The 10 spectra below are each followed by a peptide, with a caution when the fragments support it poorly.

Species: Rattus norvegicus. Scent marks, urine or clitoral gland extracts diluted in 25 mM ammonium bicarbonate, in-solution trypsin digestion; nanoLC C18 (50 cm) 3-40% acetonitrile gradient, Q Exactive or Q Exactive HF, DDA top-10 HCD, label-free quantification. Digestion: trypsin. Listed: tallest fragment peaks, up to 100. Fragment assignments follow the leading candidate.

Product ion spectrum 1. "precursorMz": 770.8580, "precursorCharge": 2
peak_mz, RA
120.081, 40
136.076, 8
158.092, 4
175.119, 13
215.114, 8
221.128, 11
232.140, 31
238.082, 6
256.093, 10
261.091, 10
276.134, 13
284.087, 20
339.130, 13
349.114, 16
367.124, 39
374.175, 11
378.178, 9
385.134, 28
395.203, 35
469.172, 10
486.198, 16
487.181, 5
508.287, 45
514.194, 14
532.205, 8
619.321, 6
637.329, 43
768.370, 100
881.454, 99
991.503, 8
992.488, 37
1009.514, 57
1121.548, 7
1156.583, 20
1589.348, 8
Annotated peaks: y6 = 768.370, y7 = 881.454, y8 = 1009.514, y4 = 508.287, y5 = 637.329, imm. F = 120.081, b4-H2O = 367.124, y8-NH3 = 992.488, y3 = 395.203, y2 = 232.140, b4 = 385.134, y9 = 1156.583, b3 = 284.087, b5-H2O = 514.194, y1 = 175.119, int(FQ) = 276.134, int(LME) = 374.175, int(ME) = 261.091, a3 = 256.093, y3-NH3 = 378.178, b5 = 532.205, imm. Y = 136.076, y2-NH3 = 215.114, y8-H2O = 991.503, y5-H2O = 619.321, y1-NH3 = 158.092
Best match: D(-h2o)GETFQLMELYGR - 65% / DGE(-h2o)TFQLMELYGR - 20%
The peaks do not settle the modification site.

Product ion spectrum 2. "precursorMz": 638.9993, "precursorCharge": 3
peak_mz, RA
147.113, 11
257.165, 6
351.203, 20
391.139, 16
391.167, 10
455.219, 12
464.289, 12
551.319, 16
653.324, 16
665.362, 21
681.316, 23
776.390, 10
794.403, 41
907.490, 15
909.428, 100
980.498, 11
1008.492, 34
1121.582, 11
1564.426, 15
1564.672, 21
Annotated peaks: b7 = 909.428, y7 = 794.403, b8 = 1008.492, y6 = 665.362, y3 = 351.203, y5 = 551.319, y8 = 907.490, y4 = 464.289, b7++ = 455.219, y1 = 147.113, b9 = 1121.582, a8 = 980.498, y7-H2O = 776.390
Best match: FFVQHIDVLENSLGFK with a sodium ion in place of a proton (+21.982 Da); the site is not settled - 90%

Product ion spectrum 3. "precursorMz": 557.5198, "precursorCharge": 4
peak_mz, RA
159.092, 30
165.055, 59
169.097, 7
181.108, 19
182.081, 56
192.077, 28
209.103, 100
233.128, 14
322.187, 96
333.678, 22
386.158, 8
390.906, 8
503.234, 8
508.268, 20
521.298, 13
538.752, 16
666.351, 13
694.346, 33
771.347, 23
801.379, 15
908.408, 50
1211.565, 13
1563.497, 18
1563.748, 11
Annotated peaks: b2 = 209.103, b3 = 322.187, y1 = 182.081, b5 = 694.346, imm. W = 159.092, int(PYLMHE) = 771.347, b4 = 508.268, a2 = 181.108, b12++ = 801.379, a5 = 666.351, int(PA) = 169.097
Best match: AHLWWPYLMHEHPAYLY - 90%

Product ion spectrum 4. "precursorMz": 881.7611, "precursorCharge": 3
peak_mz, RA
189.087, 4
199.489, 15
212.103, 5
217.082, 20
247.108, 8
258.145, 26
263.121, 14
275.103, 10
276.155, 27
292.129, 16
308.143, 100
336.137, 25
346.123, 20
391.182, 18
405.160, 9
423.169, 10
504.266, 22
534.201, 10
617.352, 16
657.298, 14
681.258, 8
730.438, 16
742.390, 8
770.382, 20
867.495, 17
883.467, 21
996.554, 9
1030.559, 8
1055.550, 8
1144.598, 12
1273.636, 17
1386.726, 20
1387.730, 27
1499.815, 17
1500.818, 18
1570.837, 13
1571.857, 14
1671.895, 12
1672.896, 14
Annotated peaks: a2 = 308.143, y11 iso1 = 1387.730, y2 = 276.155, y2-H2O = 258.145, b2 = 336.137, y4 = 504.266, int(SEE) = 346.123, y11 = 1386.726, int(SE) = 217.082, y3 = 391.182, y12 iso1 = 1500.818, y10 = 1273.636, y7 = 867.495, y12 = 1499.815, y6 = 730.438, int(YQ) = 292.129, y5 = 617.352, y14 iso1 = 1672.896, y13 = 1570.837, y9 = 1144.598, y14 = 1671.895, b4-H2O = 534.201, b3 = 423.169, b3-H2O = 405.160, b5 = 681.258, y8 = 1030.559, int(SE-CO) = 189.087
Best match: (cam)-MFSEEYQTALLENYHLILDEK - 65% / M(cam)FSEEYQTALLENYHLILDEK - 10%
The peaks do not settle the modification site.

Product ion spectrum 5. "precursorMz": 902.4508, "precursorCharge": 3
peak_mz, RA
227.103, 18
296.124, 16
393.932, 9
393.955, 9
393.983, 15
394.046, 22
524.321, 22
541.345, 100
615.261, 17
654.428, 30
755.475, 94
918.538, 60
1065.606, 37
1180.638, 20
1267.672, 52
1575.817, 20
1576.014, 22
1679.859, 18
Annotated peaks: y5 = 541.345, y7 = 755.475, y8 = 918.538, y11 = 1267.672, y9 = 1065.606, y6 = 654.428, y5-NH3 = 524.321, y10 = 1180.638, y15 = 1679.859, int(PE) = 227.103, int(PESVSD) = 615.261
Best match: YSLEVTMTTPESVSDFYTLPVGIR - 90%

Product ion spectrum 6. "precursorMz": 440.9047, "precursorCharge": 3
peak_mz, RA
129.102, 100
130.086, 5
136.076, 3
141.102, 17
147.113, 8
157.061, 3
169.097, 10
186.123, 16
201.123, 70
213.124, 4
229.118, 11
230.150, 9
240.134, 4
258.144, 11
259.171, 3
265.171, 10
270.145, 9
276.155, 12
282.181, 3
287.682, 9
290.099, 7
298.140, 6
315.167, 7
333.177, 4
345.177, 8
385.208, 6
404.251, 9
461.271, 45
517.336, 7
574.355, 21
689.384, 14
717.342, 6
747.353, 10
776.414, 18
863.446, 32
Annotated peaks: y1-H2O = 129.102, y3 = 461.271, y7 = 863.446, y4 = 574.355, y6 = 776.414, y5 = 689.384, y2 = 276.155, y2-H2O = 258.144, b7 = 747.353, y4++ = 287.682, b2 = 230.150, y1 = 147.113, b3 = 345.177, int(SSD) = 290.099, y1-NH3 = 130.086, b2-NH3 = 213.124
Best match: TKDLSSDIK(cam)EK - 40% / TKDLSSDIKE(cam)K - 25% / TKDLSSD(cam)IKEK - 5%
The peaks do not settle the modification site.

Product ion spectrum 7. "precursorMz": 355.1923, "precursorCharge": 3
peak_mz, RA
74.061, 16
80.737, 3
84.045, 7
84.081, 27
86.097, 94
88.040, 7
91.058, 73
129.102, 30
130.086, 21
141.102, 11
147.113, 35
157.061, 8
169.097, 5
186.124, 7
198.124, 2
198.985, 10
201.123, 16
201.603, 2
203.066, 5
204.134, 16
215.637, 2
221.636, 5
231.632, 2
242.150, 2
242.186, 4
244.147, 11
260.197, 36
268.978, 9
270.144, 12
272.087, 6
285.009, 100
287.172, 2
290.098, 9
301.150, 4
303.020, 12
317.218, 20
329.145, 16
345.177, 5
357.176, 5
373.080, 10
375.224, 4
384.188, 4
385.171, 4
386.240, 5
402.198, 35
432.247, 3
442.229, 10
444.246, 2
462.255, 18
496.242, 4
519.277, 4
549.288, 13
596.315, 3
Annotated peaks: imm. L/I = 86.097, y2 = 260.197, b3 = 402.198, y1 = 147.113, y1-H2O = 129.102, imm. K-NH3 = 84.081, y1-NH3 = 130.086, y4 = 462.255, y1++ = 74.061, y5 = 549.288, b2-NH3 = 270.144, int(SSD) = 290.098, imm. D = 88.040, int(SSD-H2O) = 272.087, b6++ = 345.177, y3 = 375.224, b3-H2O = 384.188, y2-H2O = 242.186, b3-NH3 = 385.171, y4-H2O = 444.246, b2 = 287.172, b3++ = 201.603, y4++ = 231.632
Best match: (cam)-TKDLSSDIK - 65% / TK(cam)DLSSDIK - 10%
The peaks do not settle the modification site.

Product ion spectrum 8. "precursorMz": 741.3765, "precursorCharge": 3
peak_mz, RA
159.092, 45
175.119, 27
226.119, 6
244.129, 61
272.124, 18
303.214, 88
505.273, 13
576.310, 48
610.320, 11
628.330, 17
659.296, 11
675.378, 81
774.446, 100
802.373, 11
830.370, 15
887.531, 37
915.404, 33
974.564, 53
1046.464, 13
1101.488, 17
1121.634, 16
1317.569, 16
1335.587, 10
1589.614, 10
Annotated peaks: y7 = 774.446, y2 = 303.214, y6 = 675.378, int(DK) = 244.129, y9 = 974.564, y5 = 576.310, imm. W = 159.092, y8 = 887.531, b8 = 915.404, y1 = 175.119, b9 = 1101.488, y10 = 1121.634, b11-H2O = 1317.569, y4 = 505.273, b11-H2O++ = 659.296, b11 = 1335.587
Best match: DVDK(cm)LNGDWFSIVVASDKR - 60%

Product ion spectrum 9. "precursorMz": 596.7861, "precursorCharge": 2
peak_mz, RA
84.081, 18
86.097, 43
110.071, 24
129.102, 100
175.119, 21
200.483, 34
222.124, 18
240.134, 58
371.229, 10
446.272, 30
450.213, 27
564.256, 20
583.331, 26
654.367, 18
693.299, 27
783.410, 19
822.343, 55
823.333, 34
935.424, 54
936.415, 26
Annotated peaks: b2-H2O = 240.134, y7 = 822.343, y8 = 935.424, imm. L/I = 86.097, y4 = 450.213, y6 = 693.299, y1 = 175.119, y5 = 564.256, imm. K-NH3 = 84.081, b3 = 371.229
Best match: EKIEENGSMR - 85%

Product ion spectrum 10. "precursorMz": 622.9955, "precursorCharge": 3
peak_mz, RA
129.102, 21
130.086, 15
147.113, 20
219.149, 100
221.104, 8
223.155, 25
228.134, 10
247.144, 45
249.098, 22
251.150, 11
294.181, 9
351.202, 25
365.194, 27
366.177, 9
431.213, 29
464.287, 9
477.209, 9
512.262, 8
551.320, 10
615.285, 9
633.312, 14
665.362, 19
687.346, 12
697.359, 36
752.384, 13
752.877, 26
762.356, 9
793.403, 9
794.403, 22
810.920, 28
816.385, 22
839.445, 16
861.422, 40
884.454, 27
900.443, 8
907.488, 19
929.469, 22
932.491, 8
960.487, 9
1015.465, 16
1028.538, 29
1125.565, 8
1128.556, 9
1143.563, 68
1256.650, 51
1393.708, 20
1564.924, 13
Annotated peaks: a2 = 219.149, y10 = 1143.563, y11 = 1256.650, b2 = 247.144, b7 = 861.422, y12++ = 697.359, b7++ = 431.213, y14++ = 810.920, int(VQH) = 365.194, y15++ = 884.454, y13-NH3++ = 752.877, y3 = 351.202, int(HI-CO) = 223.155, y7 = 794.403, y1-H2O = 129.102, y12 = 1393.708, y1 = 147.113, y6 = 665.362, y8 = 907.488, y1-NH3 = 130.086, y13-H2O++ = 752.384, int(HI) = 251.150, y5 = 551.320, int(VQ) = 228.134, y2 = 294.181, y4 = 464.287, b8 = 960.487, a8 = 932.491, y10-H2O = 1125.565, int(FVQH) = 512.262
Best match: VFVQHIDVLENSLGFK and a sodium ion in place of a proton (+21.982 Da), position not fixed by the fragments - 90%